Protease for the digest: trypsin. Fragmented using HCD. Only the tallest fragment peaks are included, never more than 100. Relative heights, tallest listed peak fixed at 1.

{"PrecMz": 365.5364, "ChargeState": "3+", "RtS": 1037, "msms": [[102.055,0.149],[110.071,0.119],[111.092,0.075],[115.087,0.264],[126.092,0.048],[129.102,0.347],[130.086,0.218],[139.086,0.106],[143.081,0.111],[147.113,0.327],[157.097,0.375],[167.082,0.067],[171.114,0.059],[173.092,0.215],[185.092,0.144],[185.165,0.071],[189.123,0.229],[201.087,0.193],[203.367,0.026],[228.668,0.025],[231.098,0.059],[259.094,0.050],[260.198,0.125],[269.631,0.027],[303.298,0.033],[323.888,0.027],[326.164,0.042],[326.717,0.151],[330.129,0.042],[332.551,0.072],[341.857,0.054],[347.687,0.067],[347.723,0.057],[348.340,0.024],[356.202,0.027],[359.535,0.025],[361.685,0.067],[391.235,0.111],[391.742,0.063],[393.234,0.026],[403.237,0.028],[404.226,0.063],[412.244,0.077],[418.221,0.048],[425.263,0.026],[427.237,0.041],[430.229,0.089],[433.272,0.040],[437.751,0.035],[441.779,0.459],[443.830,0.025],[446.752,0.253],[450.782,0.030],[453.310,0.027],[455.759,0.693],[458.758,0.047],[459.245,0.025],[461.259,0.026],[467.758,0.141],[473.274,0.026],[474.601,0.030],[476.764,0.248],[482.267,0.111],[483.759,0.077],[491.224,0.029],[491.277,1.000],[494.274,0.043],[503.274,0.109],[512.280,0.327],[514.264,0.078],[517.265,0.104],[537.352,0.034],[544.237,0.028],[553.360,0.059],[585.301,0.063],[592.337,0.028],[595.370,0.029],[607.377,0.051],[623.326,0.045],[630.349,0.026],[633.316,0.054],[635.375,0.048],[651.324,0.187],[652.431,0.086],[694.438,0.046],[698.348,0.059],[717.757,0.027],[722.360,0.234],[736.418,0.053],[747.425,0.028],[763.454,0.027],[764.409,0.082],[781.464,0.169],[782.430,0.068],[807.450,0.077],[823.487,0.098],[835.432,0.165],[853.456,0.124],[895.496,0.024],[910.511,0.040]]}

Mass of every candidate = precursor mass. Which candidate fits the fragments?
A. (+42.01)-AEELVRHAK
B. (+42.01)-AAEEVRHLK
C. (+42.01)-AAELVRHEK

Choose B, (+42.01)-AAEEVRHLK. Matches among the b and y ions: 2 for A, 12 for B and 7 for C.

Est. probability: 99%
Fragment matches: 147.113: y1, 260.198: y2, 553.360: y4, 652.431: y5, 326.717: y5++, 781.464: y6, 391.235: y6++, 910.511: y7, 455.759: y7++, 491.277: y8++, 185.092: b2, 698.348: b6, 129.102: y1-H2O, 130.086: y1-NH3, 763.454: y6-H2O, 446.752: y7-H2O++, 482.267: y8-H2O++, 167.082: b2-H2O, 157.097: a2, 359.535: p-H2O+++, 330.129: int. AEE, 393.234: int. VRH, 514.264: int. EEVR, 102.055: immonium E, 110.071: immonium H